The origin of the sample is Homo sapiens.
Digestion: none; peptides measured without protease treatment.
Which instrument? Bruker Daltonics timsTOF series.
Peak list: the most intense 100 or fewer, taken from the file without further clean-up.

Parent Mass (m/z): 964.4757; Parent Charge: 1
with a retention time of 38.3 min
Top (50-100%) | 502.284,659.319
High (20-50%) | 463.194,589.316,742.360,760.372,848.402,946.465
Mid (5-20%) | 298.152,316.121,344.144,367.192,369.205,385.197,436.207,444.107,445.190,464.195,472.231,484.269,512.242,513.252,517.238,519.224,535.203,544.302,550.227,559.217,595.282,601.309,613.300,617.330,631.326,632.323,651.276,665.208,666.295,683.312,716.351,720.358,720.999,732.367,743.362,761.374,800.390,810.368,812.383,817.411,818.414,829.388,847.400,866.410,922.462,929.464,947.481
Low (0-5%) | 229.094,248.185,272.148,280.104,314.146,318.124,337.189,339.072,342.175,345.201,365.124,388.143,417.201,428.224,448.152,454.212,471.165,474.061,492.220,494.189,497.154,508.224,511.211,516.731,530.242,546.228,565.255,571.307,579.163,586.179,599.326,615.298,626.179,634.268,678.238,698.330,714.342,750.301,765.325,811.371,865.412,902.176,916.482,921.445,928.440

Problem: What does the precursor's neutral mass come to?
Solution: 963.468 Da, the result of (m/z minus 1.00728) times 1.

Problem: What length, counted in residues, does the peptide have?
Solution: A total of 9 residues.

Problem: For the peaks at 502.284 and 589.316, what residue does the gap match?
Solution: Observed difference: 87.032. Matching residue: serine (S). Residue mass: 87.032.

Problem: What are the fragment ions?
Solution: y_5 502.284, y_6 589.316, y_7 720.358, y_8 817.411, b_4 463.194, b_6 659.319, b_7 760.372, b_8 847.400, y_5-H2O 484.269, y_6-H2O 571.307, b_4-H2O 445.190, b_7-H2O 742.360, b_8-H2O 829.388, a_6 631.326, a_7 732.367, parent-H2O 946.465, int PMSPVT 613.300, b_4 M+1 464.195, a_6 M+1 632.323, b_7-H2O M+1 743.362, b_7 M+1 761.374, parent-H2O M+1 947.481

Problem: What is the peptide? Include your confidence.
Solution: FPMSPVTSV
ID confidence: 0.99
Also possible: none found

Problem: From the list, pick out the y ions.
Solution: y5, y6, y7 and y8.